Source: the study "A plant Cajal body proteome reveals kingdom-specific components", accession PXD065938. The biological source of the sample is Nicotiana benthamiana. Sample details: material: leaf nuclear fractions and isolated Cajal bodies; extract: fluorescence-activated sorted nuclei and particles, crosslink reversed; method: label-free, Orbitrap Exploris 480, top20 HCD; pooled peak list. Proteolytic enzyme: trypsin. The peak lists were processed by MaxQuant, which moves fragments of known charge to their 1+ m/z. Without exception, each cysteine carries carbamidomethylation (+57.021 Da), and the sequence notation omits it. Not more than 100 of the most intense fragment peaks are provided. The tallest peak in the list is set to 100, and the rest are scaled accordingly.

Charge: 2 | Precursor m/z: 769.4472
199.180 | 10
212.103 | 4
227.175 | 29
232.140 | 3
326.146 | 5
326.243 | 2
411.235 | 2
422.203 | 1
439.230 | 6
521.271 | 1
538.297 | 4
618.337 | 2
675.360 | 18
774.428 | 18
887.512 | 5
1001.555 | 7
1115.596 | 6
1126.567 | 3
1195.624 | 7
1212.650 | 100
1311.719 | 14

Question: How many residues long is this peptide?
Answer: 14 residues long.

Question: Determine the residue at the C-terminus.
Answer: Arginine, symbol R.

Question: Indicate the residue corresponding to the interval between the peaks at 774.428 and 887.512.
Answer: Observed 113.084, residue mass 113.084, matched to leucine or isoleucine (L/I).

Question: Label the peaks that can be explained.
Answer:
232.140	y2
618.337	y5
675.360	y6
774.428	y7
887.512	y8
1001.555	y9
1115.596	y10
1212.650	y11
1311.719	y12
227.175	b2
326.243	b3
1195.624	y11-NH3
199.180	a2
212.103	PN internal
326.146	PNN internal
439.230	PNNL internal
538.297	PNNLV internal

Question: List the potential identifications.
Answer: LLVPNNLVGCLLGR, confident, 99%

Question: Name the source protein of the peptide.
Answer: KH domain-containing protein At4g18375-like (LOC104238535, A0A1U7XXF7, Nicotiana sylvestris), residues 162 to 175 (other genes whose proteins hold it: 2).

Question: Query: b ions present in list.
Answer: b2 and b3.